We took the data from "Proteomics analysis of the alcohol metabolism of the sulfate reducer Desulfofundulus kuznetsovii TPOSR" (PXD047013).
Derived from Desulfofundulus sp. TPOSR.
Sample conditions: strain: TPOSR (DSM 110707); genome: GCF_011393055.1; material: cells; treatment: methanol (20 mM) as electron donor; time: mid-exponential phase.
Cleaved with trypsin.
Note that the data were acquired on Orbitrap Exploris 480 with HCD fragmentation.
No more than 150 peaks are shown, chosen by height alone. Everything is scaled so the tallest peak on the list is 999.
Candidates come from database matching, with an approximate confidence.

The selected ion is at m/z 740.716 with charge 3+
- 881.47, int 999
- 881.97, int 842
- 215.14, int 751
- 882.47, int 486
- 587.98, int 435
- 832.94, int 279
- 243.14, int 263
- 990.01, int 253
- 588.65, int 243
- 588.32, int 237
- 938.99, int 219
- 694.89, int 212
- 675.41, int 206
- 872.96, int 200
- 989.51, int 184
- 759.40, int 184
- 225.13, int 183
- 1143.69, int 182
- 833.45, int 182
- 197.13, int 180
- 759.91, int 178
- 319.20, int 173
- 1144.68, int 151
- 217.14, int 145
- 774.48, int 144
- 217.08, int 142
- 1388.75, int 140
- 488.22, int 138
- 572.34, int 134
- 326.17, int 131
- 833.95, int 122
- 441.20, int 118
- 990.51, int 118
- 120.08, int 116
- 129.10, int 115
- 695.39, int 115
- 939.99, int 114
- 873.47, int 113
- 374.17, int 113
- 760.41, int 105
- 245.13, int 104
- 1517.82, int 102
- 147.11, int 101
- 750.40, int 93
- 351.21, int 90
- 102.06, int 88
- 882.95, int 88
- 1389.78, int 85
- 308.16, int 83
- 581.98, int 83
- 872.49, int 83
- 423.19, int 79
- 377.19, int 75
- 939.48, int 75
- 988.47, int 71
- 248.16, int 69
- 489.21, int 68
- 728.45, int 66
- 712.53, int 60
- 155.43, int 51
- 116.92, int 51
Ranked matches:
- ELTDPFENMGAQLVKEVATK, 99%
Chemical formula: C97H158N24O33S; Monoisotopic mass: 2219.1144 Da; Bonds covered: 12 of 19; Source protein: Chaperonin GroEL (groEL, A0A1M6E6S5); Location: 61-80; Neutral mass: 2219.126 Da; Order not shown by the fragments: E1-L2, N8-M9, G10-L13, K15-V17
Peak identities:
102.06: a1
120.08: imm(F)
129.10: y1-H2O
147.11: y1
215.14: a2
217.08: TD internal
217.14: PF-CO internal
225.13: b2-H2O
243.14: b2
245.13: PF internal
248.16: y2
319.20: y3
326.17: b3-H2O
374.17: PFE internal
441.20: b4-H2O
488.22: PFEN internal
572.34: y11²⁺
675.41: y6
694.89: y13²⁺
695.39: y13²⁺ iso1
750.40: y14-H2O²⁺
759.40: y14²⁺
759.91: y14²⁺ iso1
760.41: y14²⁺ iso2
774.48: y7
832.94: y15²⁺
872.96: y16-NH3²⁺
873.47: y16-NH3²⁺ iso1
881.47: y16²⁺
881.97: y16²⁺ iso1
882.47: y16²⁺ iso2
938.99: y17²⁺
989.51: y18²⁺
990.01: y18²⁺ iso1
990.51: y18²⁺ iso2
1143.69: y11
1144.68: y11 iso1
1388.75: y13
1517.82: y14